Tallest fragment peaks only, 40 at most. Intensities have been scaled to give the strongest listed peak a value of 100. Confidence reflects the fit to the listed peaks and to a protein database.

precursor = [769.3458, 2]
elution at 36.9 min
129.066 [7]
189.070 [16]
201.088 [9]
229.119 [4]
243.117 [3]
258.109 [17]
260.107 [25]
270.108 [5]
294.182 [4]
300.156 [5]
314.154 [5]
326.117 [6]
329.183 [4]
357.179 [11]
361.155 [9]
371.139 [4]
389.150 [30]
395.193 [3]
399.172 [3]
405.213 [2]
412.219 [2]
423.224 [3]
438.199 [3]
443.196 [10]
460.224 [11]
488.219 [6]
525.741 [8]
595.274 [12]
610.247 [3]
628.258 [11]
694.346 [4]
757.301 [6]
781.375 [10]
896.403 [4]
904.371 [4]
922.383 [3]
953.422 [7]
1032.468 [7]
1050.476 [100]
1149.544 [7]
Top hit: MGAEVPGDSVGDEFK
Assignment confidence: firm, 99%
Runners-up: none
PTMs: none | Theoretical neutral mass: 1536.6766 Da | Precursor error: +0.3 ppm | Share of listed intensity explained: 84% | Cleavages seen: 11 of 14 | Protein match: 40S ribosomal protein S6 (FUG_LOCUS541992, A0A4U9F5B6) | Order not fixed by the main ion series: M1-G2, G11-D12, F14-K15
Annotation: int(GA) = 129.066, b2 = 189.070, int(AE) = 201.088, int(EV) = 229.119, int(GAE) = 258.109, b3 = 260.107, int(PGD) = 270.108, y2 = 294.182, int(AEV) = 300.156, int(GAEV) = 357.179, a4 = 361.155, b4-H2O = 371.139, b4 = 389.150, y3-H2O = 405.213, y3 = 423.224, a5 = 460.224, b5 = 488.219, y10²⁺ = 525.741, y5 = 595.274, y6 = 694.346, y7 = 781.375, y8 = 896.403, y9 = 953.422, y10-H2O = 1032.468, y10 = 1050.476, y11 = 1149.544

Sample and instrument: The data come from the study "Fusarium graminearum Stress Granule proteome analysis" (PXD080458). This one is from Fusarium graminearum. Experimental condition: extract: stress granule-enriched fraction. Proteolysis was carried out with trypsin. Instrument used: Q Exactive.